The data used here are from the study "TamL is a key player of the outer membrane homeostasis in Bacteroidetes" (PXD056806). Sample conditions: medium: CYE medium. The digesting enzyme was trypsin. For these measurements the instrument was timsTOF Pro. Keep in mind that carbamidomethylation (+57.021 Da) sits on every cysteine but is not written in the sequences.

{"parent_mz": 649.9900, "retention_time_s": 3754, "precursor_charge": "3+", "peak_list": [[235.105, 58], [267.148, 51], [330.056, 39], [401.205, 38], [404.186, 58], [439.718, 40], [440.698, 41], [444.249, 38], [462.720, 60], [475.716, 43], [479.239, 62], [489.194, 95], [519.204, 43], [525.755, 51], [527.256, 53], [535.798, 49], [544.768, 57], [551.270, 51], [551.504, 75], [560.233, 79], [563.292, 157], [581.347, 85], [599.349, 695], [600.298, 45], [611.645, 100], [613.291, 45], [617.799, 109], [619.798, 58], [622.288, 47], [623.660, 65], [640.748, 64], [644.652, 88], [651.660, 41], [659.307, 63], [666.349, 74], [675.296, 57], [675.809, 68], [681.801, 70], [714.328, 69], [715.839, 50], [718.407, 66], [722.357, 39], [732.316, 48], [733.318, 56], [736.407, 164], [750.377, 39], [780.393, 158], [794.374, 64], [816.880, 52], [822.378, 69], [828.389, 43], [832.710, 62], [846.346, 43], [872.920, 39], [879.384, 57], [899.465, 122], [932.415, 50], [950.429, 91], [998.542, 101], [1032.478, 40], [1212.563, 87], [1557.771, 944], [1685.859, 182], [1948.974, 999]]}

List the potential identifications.
DFKPEDFAVYHPGGALGK (very high, 99%)

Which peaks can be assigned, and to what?
- 235.11: a2
- 475.72: b8²⁺
- 489.19: int(PEDF)
- 560.23: int(PEDFA)
- 599.35: y7
- 611.65: y17³⁺
- 659.31: int(PEDFAV)
- 666.35: y13²⁺
- 722.36: y14-NH3²⁺
- 732.32: b6
- 736.41: y8
- 872.92: b16²⁺
- 879.38: b7
- 899.47: y9
- 932.42: b8-H2O
- 950.43: b8
- 998.54: y10
- 1032.48: b9-NH3
- 1212.56: b10
- 1557.77: y15
- 1685.86: y16